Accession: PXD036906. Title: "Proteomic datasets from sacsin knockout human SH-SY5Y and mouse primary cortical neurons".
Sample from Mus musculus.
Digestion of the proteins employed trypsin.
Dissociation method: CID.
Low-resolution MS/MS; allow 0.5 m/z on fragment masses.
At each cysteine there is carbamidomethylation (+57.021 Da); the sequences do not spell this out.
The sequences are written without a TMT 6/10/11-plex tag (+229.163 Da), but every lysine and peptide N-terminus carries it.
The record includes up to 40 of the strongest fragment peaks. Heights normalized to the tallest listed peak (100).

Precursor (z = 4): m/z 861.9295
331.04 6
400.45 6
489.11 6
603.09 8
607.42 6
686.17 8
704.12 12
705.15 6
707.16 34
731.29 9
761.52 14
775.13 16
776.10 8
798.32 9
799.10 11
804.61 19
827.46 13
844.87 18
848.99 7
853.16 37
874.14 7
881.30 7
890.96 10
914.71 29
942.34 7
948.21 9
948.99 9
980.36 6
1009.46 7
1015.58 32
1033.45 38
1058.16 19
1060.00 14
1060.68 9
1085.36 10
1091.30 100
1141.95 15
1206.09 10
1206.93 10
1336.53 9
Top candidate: SGALQIESSEETDQGKYECVATNSAGVR
Match probability: 0.90
Modifications: only the fixed ones
Chemical formula: C137[13C]8H236N38[15N]2O54S
Mass error: +0.2 ppm
Explained intensity: 35%
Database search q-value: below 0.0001
Organism: Mus musculus
Neutral mass: 3443.689 Da
Residues whose order the peaks leave open: S1-I6, E7-S8, S9-T12, D13-Q14, S24-A25, G26-R28
Marked peaks: 331.04 y3, 489.11 y5, 603.09 y6, 704.12 y7, 705.15 y7 M+1, 731.29 b12++, 775.13 y8, 776.10 y8 M+1, 799.10 b6, 853.16 b14++, 874.14 y9, 881.30 b15++, 1015.58 b8, 1060.00 b16++, 1085.36 b9-NH3, 1141.95 b17++, 1206.09 b18++